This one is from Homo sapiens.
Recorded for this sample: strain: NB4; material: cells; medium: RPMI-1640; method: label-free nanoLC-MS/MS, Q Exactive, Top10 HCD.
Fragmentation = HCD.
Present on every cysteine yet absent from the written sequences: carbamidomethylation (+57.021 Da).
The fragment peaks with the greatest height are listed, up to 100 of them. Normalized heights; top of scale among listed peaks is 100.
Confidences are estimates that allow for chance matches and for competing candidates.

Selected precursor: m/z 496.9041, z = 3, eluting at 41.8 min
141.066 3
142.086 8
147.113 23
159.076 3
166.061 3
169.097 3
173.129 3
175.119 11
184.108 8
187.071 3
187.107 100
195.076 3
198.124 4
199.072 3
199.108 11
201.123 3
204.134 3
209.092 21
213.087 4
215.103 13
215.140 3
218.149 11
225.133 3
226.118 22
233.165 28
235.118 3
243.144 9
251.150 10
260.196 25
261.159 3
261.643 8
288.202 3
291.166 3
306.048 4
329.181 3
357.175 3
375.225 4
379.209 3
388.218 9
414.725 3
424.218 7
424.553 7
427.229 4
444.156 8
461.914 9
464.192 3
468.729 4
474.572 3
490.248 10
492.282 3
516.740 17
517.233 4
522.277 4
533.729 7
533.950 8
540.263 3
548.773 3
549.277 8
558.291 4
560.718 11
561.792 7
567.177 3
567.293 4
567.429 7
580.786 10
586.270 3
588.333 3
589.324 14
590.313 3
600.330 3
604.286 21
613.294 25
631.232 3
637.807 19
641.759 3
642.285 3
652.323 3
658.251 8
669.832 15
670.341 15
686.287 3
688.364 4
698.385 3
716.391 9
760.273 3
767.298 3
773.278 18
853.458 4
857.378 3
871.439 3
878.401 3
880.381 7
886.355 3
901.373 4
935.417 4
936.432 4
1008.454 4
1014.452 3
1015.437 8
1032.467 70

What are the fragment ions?
  147.11 y1
  187.11 a2
  215.10 b2
  260.20 y2
  375.23 y3
  444.16 internal-PGCE
  490.25 y4
  516.74 y9++
  580.79 y10++
  589.32 y5
  637.81 y11++
  658.25 internal-PGCEVD
  878.40 y7
  935.42 y8
  1014.45 y9-H2O
  1015.44 y9-NH3
  1032.47 y9

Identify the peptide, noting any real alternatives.
DVNKPGCEVDDLK
Reliability: 0.99

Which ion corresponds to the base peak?
The peak at m/z 187.107 belongs to a2, i.e. the first 2 residues (DV), charge 1+, minus CO.